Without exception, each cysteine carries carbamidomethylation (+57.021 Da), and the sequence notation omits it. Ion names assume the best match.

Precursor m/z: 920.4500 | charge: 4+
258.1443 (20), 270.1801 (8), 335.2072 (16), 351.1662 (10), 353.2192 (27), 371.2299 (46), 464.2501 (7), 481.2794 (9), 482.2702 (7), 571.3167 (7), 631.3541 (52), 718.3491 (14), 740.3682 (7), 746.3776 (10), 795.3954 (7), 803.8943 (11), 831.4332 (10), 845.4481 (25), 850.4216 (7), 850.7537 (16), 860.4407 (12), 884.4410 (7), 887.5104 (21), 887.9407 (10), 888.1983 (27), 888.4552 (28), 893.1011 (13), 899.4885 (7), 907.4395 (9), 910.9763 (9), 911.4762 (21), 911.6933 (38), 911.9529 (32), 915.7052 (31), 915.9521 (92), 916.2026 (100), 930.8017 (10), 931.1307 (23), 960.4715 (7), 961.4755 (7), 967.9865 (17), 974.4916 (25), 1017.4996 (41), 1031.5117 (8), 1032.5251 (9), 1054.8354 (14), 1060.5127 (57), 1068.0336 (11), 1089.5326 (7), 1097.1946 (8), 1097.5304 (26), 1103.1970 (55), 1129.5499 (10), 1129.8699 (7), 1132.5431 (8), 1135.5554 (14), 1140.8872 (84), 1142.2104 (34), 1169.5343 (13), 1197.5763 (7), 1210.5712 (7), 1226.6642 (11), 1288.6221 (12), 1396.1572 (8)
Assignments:
631.3541,y6
746.3776,y7 +D
845.4481,y8 +V
960.4715,y9 +D
803.8943,y14++
860.4407,y15++ +L
910.9763,y16++ +T
967.9865,y17++ +N
1032.5251,y18++ +E
1068.0336,y19++ +A
1132.5431,y20++ +E
850.4216,y22+++ +RE
893.1011,y23+++ +Q
930.8017,y24+++ +L
974.4916,y25+++ +M
1017.4996,y26+++ +E
1060.5127,y27+++ +E
1103.1970,y28+++ +Q
1140.8872,y29+++ +L
887.9407,y30++++ +K
258.1443,b2 +EK
371.2299,b3 +L
1129.5499,b9
795.3954,y14-NH3++
353.2192,b3-H2O
481.2794,b4-H2O
482.2702,b4-NH3
1135.5554,b19-NH3++
915.7052,p-H2O++++
915.9521,p-NH3++++
850.7537,y22+++ iso1
888.1983,y30++++ iso1
888.4552,y30++++ iso2
911.4762,y16++ iso1
916.2026,p-NH3++++ iso1
931.1307,y24+++ iso1
961.4755,y9 iso1
First choice: EKLQEEMLQREEAENTLQSFRQDVDNASLAR isolated at M+1
Confidence: tentative, 60%
Next best: EKLQEEMLQ(+0.98)REEAENTLQSFRQDVDNASLAR (speculative, 25%)

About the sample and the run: The biological source of the sample is Homo sapiens. Experimental condition: material: colon mucosa biopsy (sigmoid); clinical group: ulcerative colitis (non-inflamed tissue); method: nanoLC C18, Q Exactive Plus, positive DDA, label-free. The protein sample was treated with trypsin for digestion. The data were collected using HCD fragmentation.